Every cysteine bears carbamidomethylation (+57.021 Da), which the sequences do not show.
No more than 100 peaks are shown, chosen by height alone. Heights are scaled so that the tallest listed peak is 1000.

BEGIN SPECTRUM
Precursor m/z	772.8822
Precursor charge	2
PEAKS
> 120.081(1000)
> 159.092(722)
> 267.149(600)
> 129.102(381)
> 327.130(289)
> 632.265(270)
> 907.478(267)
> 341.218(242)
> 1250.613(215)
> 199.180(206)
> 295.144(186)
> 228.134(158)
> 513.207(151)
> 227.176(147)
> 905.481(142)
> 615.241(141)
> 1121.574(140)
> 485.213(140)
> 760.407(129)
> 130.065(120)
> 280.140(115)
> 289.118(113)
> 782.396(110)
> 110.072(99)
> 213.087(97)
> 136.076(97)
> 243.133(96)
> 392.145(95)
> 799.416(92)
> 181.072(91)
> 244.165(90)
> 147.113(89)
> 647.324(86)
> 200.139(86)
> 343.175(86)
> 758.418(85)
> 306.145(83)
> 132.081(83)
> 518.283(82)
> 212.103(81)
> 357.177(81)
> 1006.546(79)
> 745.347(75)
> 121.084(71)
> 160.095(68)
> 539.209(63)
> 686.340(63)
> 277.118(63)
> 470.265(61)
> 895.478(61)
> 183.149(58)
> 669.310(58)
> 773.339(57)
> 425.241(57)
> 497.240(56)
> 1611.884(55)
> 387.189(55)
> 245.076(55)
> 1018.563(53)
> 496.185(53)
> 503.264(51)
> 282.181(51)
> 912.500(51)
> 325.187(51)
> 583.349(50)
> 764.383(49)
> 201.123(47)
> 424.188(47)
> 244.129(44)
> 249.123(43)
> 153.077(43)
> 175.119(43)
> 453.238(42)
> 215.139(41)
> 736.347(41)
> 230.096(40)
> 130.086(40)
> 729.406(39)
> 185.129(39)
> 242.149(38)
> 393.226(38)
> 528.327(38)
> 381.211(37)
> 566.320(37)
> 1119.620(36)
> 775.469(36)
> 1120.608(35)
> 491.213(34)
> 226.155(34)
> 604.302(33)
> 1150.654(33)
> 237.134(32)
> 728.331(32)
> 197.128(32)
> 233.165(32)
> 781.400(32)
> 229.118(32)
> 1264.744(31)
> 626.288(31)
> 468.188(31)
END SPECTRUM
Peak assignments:
147.113: y(1)+
518.283: y(4)+
647.324: y(5)+
760.407: y(6)+
907.478: y(7)+
1006.546: y(8)+
1121.574: y(9)+
1250.613: y(10)+
295.144: b(2)+
424.188: b(3)+
539.209: b(4)+
129.102: y(1)-H2O+
130.086: y(1)-NH3+
387.189: y(3)-H2O+
267.149: a(2)+
392.145: int(FED)
491.213: int(FEDV)
120.081: imm. F
121.084: imm. F iso1
ID: FFEDVFLELEEK [99%]
Formula: C74H105N13O23 | Theoretical neutral mass: 1543.7446 Da | Share of listed intensity explained: 35% | Backbone bonds with an ion: 8 of 11 | Protein: Uncharacterized protein (NEMVEDRAFT_v1g113937, A7SD33) | Observed mass: 1543.750 Da | Residues the ladder does not order: L9-E11

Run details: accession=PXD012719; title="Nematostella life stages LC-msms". The sample derives from Nematostella vectensis. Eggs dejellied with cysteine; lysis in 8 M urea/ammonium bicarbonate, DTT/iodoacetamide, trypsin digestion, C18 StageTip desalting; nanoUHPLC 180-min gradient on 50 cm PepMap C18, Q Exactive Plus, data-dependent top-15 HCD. Digest: trypsin. Fragment m/z values are singly charged equivalents where a charge could be assigned, and as recorded otherwise.